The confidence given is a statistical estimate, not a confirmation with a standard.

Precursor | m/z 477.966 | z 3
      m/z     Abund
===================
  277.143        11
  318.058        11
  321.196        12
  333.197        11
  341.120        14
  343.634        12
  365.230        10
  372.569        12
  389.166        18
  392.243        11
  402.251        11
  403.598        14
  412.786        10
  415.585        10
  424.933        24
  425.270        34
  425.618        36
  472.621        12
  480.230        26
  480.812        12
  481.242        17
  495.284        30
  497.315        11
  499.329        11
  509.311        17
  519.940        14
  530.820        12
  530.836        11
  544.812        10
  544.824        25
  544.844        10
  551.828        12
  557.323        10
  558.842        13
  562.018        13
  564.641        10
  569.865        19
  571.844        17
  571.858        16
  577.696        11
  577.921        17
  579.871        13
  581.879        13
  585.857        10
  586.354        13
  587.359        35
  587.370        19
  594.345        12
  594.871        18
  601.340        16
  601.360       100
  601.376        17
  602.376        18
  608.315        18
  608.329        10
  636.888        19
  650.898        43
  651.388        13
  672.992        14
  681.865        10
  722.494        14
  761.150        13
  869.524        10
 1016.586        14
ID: GKFM[+15.9949]KPGKVVLVL, probability 99%
Chemical formula: C68H118N16O15S
Calculated mass: 1430.8683 Da
Matched intensity: 22%
Bond coverage: 7 of 12
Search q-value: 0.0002
Protein: Large ribosomal subunit protein eL27 (Rpl27, P61358)
Residues: 2-14
Protein's organism: Mus musculus
Observed mass: 1430.876 Da
Order not fixed by the main ion series: G1-F3, P6-V9
What each peak is: 601.360: b11++; 650.898: b12++; 495.284: b9++; 480.230: b4; 333.197: b3; 544.812: b10++; 412.786: y8++; 608.329: b5

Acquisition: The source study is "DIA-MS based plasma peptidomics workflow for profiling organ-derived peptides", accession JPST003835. Organism: Mus musculus. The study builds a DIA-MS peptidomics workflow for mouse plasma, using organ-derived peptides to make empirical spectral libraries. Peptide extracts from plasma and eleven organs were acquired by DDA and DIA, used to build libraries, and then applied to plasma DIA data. Conditions of this sample: material: liver; extract: endogenous peptide extract. Digestion: none; peptides measured without protease treatment. The mass spectrometer was timsTOF HT.